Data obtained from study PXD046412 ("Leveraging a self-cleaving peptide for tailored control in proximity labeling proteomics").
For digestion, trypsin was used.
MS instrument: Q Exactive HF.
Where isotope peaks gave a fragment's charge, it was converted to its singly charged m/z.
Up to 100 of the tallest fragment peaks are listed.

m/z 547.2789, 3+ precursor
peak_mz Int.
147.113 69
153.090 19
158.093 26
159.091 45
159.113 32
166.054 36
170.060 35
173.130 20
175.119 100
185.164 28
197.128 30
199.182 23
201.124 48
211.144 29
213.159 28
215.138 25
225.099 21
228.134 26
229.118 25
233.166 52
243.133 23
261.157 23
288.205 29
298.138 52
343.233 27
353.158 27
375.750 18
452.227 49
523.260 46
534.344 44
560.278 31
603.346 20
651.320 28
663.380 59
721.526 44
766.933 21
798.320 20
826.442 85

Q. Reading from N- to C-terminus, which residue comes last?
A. R (arginine).

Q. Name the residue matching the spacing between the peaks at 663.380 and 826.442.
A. Difference 163.062, in line with tyrosine (Y) (residue mass 163.063).

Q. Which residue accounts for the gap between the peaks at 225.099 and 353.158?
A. Taking the difference yields 128.059, in agreement with glutamine (Q), residue mass 128.059.

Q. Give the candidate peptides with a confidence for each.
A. HSQVAQYYEVFLR
Est. probability: 99%
Other candidates: none close

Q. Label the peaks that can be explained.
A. y1-NH3 (158.093), y1 (175.119), b2 (225.099), y2 (288.205), b3 (353.158), b4 (452.227), b5 (523.260), y4 (534.344), b6 (651.320), y5 (663.380), y6 (826.442)